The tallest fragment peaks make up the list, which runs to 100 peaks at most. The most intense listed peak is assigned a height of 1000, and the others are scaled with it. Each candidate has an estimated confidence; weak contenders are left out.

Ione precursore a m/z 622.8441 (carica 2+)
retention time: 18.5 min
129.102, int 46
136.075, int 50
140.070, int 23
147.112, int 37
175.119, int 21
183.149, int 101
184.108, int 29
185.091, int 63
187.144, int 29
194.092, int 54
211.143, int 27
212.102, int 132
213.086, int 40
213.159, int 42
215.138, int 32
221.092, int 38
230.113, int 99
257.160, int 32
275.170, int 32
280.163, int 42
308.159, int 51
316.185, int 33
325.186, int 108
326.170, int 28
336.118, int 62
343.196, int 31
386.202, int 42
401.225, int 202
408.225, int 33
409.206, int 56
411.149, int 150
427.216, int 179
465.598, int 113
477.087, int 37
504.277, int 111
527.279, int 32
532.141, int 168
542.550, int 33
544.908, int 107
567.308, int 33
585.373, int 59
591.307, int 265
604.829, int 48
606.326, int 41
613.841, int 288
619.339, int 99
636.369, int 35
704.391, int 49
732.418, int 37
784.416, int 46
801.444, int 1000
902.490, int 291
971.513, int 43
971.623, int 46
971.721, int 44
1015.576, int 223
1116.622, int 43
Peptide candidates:
  QTITPISTQQK - confident
Modifications: none; Formula: C53H93N15O19; Theoretical neutral mass: 1243.6772 Da; Error: -2.9 ppm; Backbone bonds with an ion: 9 of 10; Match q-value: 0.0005; Organism: Spironucleus salmonicida; Neutral mass: 1243.674 Da; Residues whose order the peaks leave open: T8-Q9
Assigned peaks: y1 147.11 | y2 275.17 | y4 504.28 | y5 591.31 | y6 704.39 | y7 801.44 | y7(2+) 401.23 | y8 902.49 | y9 1015.58 | y10 1116.62 | b2 230.11 | b3 343.20 | y1-18 129.10 | y2-18 257.16 | y3-17 386.20 | y7-17 784.42 | b2-18 212.10 | b2-17 213.09 | b3-18 325.19 | b3-17 326.17 | b4-17 427.22 | b6-18 636.37 | precursor-18(2+) 613.84 | internal-PI-28 183.15 | internal-TI-28 187.14 | internal-PI 211.14 | internal-TI 215.14 | internal-TIT 316.19 | internal-PISTQ 527.28

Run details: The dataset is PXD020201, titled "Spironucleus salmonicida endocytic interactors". The sample was taken from Spironucleus salmonicida. The study looks at the endocytic system of Giardia lamblia and related metamonads, including clathrin heavy chain (CHC) and light chain across lineages. For Spironucleus salmonicida, HA-tagged CHC interactors were identified by native (non-cross-linked) co-immunoprecipitation, with co-IPs from non-transgenic wild-type parasites as controls. Recorded for this sample: extract: native anti-HA co-immunoprecipitation eluate. The protease used was trypsin. These spectra were measured on Orbitrap Fusion Lumos.